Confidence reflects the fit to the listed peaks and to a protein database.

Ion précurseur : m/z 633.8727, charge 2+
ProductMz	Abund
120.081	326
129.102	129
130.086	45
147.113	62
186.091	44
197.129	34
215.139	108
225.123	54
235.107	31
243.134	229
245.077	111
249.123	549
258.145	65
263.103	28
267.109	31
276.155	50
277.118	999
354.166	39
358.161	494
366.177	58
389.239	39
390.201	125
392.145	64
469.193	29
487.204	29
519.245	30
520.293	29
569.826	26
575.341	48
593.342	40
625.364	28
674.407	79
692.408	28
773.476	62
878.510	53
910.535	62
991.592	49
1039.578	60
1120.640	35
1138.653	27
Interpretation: KVEHVVSVLEK (secure)
Molecular formula: C57H99N15O17
Share of listed intensity explained: 24%
Cleavages seen: 9 of 10
Observed mass: 1265.731 Da
Residues whose order the peaks leave open: S7-V8
Annotated peaks: 147.113 = y1, 276.155 = y2, 389.239 = y3, 575.341 = y5, 674.407 = y6, 773.476 = y7, 910.535 = y8, 1039.578 = y9, 520.293 = y9^2+, 1138.653 = y10, 569.826 = y10^2+, 593.342 = b5, 692.408 = b6, 878.510 = b8, 991.592 = b9, 1120.640 = b10, 129.102 = y1-18, 130.086 = y1-17, 258.145 = y2-18, 625.364 = precursor-17^2+, 366.177 = int(VEH)

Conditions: Source species: Homo sapiens. The experiment used HCD for fragmentation.